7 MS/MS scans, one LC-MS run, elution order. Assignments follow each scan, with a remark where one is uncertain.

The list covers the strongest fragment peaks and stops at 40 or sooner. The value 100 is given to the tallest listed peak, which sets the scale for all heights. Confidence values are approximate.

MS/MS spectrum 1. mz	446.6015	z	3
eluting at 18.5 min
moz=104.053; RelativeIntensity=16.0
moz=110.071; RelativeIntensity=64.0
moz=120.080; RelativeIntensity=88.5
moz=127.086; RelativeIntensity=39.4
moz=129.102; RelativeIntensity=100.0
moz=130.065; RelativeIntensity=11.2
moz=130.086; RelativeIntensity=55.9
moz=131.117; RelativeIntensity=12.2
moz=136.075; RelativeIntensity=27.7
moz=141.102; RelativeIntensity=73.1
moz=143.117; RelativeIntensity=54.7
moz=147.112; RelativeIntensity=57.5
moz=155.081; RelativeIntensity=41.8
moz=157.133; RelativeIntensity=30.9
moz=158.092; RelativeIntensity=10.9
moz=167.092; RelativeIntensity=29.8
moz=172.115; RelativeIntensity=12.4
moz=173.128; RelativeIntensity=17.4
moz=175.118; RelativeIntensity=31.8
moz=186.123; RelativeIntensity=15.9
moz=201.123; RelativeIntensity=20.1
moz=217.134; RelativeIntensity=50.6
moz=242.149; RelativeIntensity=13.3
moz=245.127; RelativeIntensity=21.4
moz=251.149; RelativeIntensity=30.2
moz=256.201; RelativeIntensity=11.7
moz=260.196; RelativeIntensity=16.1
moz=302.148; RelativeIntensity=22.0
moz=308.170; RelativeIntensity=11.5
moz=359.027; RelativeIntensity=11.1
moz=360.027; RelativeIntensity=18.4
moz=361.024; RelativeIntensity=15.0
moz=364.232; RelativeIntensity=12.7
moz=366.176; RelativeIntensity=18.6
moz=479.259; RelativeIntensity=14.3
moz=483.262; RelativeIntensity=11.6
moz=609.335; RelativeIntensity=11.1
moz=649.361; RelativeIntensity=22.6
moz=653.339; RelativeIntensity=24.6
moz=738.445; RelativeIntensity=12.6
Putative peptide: [Carbamidomethyl]-KGPFIDLHLLK (30%); or K[Carbamidomethyl]GPFIDLHLLK (5%); or other (65%)
These differ only in where the modification sits.
Measured neutral mass: 1336.783 Da
Fragment assignments (top candidate):
y1: 147.112
y2: 260.196
y6: 738.445
b1: 186.123
b8^2+: 483.262
y1-18: 129.102
y1-17: 130.086
internal GPF: 302.148
internal LHL: 364.232
internal DLH: 366.176
internal IDLH: 479.259
imm(H): 110.071
imm(F): 120.080

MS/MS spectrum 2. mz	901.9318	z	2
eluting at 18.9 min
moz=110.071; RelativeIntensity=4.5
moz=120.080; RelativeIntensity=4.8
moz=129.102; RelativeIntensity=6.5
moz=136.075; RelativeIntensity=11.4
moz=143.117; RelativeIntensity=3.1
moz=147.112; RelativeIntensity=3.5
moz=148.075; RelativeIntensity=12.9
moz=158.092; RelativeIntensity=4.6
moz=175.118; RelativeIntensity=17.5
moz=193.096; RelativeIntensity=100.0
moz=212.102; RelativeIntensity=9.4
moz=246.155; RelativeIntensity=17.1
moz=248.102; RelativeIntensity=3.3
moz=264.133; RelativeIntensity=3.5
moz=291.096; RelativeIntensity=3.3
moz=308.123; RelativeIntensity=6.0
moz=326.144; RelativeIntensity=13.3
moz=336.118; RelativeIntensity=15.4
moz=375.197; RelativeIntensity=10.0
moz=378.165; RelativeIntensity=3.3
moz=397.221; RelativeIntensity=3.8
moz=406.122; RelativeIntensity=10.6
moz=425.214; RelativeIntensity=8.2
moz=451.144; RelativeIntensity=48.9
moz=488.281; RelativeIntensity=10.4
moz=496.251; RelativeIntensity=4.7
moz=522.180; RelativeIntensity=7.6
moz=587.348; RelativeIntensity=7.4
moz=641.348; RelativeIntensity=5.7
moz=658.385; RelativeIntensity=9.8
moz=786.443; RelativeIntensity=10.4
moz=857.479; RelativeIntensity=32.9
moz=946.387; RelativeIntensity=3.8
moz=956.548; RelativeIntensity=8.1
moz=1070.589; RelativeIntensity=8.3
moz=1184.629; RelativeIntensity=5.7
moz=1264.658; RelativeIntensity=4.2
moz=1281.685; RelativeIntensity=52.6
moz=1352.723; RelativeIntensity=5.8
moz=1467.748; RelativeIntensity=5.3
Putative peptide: [Carbamidomethyl]-YDDAPNNVAQAVIEAR (70%); or other (30%)
Measured neutral mass: 1801.849 Da
Fragment assignments:
y1: 175.118
y2: 246.155
y3: 375.197
y4: 488.281
y5: 587.348
y6: 658.385
y7: 786.443
y8: 857.479
y9: 956.548
y10: 1070.589
y11: 1184.629
y12: 1281.685
y12^2+: 641.348
y13: 1352.723
y14: 1467.748
b2: 336.118
b3: 451.144
b4: 522.180
b8: 946.387
y1-17: 158.092
y12-17: 1264.658
a1: 193.096
a2: 308.123
internal PN: 212.102
internal PNN: 326.144
internal PNNV: 425.214
internal PNNVA: 496.251
imm(Y): 136.075

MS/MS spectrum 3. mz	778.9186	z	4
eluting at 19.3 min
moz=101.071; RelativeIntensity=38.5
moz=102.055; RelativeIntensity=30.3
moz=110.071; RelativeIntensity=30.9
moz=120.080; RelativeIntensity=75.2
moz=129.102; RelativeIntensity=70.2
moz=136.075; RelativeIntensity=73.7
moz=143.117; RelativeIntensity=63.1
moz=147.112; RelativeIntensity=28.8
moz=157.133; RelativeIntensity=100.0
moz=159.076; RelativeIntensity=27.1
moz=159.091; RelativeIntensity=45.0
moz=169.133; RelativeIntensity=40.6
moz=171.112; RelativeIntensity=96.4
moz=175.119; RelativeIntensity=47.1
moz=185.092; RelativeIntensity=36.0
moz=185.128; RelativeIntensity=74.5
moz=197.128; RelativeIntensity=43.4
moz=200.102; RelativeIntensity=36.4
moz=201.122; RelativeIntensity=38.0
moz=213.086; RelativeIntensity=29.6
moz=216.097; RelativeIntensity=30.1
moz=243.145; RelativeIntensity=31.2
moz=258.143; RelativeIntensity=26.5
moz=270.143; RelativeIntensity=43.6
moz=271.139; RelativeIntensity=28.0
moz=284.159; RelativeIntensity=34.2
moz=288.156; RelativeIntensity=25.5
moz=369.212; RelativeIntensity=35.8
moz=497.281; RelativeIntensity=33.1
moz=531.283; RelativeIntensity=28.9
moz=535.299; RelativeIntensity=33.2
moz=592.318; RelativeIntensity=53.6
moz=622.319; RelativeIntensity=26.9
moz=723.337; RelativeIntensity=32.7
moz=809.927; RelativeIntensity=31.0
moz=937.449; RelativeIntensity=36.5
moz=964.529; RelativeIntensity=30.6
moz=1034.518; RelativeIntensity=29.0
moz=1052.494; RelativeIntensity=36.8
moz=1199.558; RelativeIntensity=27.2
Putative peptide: AITTVAVEPTDSPVITQALNGEEIKPGPHK (55%); or AITTVAVEPTDSPVISQALAGEELKPGPH[Carbamidomethyl]K (5%); or other (40%)
Different peptides fit this precursor.
Measured neutral mass: 3111.645 Da
Fragment assignments (top candidate):
y1: 147.112
y5: 535.299
y15^2+: 809.927
y18^2+: 964.529
b2: 185.128
y1-18: 129.102
b4-18: 369.212
a2: 157.133
internal SPV: 284.159
imm(Q): 101.071
imm(E): 102.055
imm(H): 110.071

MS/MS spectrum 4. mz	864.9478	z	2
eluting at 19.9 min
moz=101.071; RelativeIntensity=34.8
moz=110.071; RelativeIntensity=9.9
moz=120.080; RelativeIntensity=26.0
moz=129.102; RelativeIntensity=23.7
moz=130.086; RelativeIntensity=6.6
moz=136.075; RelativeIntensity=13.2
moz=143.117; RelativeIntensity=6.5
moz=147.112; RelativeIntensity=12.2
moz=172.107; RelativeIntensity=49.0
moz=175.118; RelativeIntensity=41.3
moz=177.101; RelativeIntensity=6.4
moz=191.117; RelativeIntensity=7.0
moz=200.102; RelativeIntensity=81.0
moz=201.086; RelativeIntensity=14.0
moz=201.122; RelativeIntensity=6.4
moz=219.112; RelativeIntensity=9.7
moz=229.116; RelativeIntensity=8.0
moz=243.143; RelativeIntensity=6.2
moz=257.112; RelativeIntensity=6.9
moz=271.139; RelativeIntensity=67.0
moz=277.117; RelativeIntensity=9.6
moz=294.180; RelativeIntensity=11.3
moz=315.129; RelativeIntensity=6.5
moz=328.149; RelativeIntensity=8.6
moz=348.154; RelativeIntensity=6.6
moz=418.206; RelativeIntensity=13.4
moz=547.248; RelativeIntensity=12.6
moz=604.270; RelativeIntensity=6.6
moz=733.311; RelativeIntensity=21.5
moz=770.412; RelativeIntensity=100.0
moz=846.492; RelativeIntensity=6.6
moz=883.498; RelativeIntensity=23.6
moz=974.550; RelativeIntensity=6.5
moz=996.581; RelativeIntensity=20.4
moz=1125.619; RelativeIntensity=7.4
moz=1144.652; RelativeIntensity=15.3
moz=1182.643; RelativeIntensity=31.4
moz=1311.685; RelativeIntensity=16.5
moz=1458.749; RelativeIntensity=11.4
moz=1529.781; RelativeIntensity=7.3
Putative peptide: [Carbamidomethyl]-AAAFEGELIPAAQIDR (75%); or other (25%)
Measured neutral mass: 1727.881 Da
Fragment assignments:
y1: 175.118
y7: 770.412
y8: 883.498
y9: 996.581
y10: 1125.619
y11: 1182.643
y12: 1311.685
y13: 1458.749
y14: 1529.781
b2: 200.102
b3: 271.139
b4: 418.206
b5: 547.248
b6: 604.270
b7: 733.311
a1: 101.071
a2: 172.107
a3: 243.143
internal AF-28: 191.117
internal ID-28: 201.122
internal AF: 219.112
internal ID: 229.116
internal FE: 277.117
internal AFE: 348.154
imm(F): 120.080

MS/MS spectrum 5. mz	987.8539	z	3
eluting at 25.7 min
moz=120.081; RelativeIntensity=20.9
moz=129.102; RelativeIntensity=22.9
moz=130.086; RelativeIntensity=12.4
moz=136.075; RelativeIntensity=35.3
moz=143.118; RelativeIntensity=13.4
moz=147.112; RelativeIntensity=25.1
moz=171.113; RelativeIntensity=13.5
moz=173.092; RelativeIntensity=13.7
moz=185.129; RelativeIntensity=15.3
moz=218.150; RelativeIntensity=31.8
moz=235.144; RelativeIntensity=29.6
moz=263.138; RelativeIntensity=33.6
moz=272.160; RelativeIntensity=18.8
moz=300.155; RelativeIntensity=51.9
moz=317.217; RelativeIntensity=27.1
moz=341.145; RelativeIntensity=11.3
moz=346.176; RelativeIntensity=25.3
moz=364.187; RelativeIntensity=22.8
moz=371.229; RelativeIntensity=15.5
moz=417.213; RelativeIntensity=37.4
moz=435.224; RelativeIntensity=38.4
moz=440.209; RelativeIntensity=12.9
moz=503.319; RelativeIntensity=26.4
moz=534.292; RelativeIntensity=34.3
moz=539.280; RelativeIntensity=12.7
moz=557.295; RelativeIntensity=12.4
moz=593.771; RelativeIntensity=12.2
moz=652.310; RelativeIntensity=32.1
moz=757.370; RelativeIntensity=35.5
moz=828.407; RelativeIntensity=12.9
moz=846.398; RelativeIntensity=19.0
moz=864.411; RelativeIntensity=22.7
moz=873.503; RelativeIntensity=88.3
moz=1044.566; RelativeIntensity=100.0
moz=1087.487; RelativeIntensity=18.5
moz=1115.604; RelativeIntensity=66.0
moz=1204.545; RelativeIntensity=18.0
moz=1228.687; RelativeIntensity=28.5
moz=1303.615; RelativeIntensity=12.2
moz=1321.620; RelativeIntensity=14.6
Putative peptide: VYTAVN[Deamidated]GSAPSSSVLADLLAGNPTTASVVAK (85%); or other (15%)
Chemical formula: C129H213N33O46; Error: +1.9 ppm; Explained intensity: 85%; Measured neutral mass: 2960.540 Da
Fragment assignments:
y1: 147.112
y2: 218.150
y3: 317.217
y5: 503.319
y9: 873.503
y11: 1044.566
y12: 1115.604
y13: 1228.687
b2: 263.138
b3: 364.187
b4: 435.224
b5: 534.292
b9: 864.411
b14: 1321.620
y1-18: 129.102
y1-17: 130.086
b3-18: 346.176
b4-18: 417.213
b9-18: 846.398
b13-18: 1204.545
b14-18: 1303.615
a2: 235.144
internal AV-28: 143.118
internal AV: 171.113
internal TA: 173.092
internal LA: 185.129
internal TAV: 272.160
internal LAD: 300.155
internal SVLA: 371.229
internal PTTASV: 557.295
imm(Y): 136.075

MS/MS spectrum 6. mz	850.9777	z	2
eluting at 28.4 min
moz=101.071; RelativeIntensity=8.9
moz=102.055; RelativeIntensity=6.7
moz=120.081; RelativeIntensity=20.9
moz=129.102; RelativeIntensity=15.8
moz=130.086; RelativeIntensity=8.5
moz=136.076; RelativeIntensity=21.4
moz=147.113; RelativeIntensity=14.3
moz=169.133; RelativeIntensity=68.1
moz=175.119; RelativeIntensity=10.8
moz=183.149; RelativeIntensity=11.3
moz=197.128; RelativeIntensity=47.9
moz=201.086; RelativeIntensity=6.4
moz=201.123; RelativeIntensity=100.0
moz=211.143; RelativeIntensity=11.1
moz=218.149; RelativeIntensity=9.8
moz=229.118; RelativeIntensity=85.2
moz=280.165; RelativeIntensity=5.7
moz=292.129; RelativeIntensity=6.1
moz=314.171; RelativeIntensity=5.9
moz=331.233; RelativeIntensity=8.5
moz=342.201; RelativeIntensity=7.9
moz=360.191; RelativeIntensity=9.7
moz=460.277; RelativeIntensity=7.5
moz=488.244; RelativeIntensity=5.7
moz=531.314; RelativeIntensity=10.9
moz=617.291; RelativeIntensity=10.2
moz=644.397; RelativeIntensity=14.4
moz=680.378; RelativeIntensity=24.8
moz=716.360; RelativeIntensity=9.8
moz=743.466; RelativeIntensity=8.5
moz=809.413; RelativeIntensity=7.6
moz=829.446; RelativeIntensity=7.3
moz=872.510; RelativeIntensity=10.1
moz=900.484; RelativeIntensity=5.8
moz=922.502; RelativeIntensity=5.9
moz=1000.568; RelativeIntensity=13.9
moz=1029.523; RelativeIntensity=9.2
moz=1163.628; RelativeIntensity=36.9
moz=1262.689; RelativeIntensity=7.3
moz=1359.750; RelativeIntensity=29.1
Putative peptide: DILPVYQQ[Deamidated]VLAELAK (98%)
Chemical formula: C79H129N17O24; Error: +0.7 ppm; Explained intensity: 90%; Measured neutral mass: 1699.941 Da
Fragment assignments:
y1: 147.113
y2: 218.149
y3: 331.233
y4: 460.277
y5: 531.314
y6: 644.397
y7: 743.466
y8: 872.510
y9: 1000.568
y10: 1163.628
y11: 1262.689
y12: 1359.750
y12^2+: 680.378
b2: 229.118
b3: 342.201
b7: 829.446
y1-18: 129.102
y1-17: 130.086
a2: 201.123
internal PV-28: 169.133
internal LP-28: 183.149
internal PV: 197.128
internal AE: 201.086
internal LP: 211.143
internal YQ: 292.129
internal LAE: 314.171
internal PVY: 360.191
internal PVYQQ[Deamidated]: 617.291
internal PVYQQ[Deamidated]V: 716.360
imm(Q): 101.071
imm(E): 102.055
imm(Y): 136.076

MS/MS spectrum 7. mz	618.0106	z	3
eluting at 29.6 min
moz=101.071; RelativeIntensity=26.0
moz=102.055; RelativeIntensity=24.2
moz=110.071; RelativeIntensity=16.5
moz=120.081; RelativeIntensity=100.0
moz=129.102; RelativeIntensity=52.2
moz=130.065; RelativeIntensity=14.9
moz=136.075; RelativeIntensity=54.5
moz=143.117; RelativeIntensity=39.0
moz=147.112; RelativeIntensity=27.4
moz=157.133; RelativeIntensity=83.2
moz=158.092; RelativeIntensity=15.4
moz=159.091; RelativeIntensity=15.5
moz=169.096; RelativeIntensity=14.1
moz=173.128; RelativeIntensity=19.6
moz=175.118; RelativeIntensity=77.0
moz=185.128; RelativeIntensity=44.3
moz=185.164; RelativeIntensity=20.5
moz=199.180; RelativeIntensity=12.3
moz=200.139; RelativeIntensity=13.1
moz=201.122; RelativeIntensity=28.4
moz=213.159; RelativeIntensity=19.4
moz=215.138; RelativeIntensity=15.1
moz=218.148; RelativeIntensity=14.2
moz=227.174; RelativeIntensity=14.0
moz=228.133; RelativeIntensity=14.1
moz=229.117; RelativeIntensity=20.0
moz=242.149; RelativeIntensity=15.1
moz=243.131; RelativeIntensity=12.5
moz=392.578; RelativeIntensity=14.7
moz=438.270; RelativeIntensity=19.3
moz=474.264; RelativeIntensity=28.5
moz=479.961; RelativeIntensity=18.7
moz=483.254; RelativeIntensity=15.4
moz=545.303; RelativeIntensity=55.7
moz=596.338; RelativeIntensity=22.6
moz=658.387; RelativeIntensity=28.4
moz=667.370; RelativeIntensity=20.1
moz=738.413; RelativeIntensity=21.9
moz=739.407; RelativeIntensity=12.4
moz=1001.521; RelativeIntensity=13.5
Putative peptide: not identified
Measured neutral mass: 1851.010 Da

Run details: Protein digestion was performed with trypsin. The mass spectrometer used was Q Exactive HF, with HCD as the fragmentation method.